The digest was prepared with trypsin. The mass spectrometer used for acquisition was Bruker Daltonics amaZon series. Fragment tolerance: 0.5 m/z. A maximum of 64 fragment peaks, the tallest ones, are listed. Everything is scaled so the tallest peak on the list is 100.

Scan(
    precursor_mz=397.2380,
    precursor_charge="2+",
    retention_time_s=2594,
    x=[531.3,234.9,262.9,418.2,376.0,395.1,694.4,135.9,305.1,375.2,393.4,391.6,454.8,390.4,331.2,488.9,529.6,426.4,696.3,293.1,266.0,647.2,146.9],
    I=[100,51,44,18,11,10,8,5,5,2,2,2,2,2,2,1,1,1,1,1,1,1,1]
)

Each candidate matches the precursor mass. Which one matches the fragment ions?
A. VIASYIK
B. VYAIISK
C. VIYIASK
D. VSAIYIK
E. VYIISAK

The peptide is VYIISAK (E). Matched b and y fragment ions: 3 for A, 6 for B, 7 for C, 3 for D and 10 for E.

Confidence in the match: near certain, 98%
Explained peaks:
135.9,Imm-Y
234.9,a2
262.9,b2
305.1,y3
376.0,b3
418.2,y4
531.3,y5
694.4,y6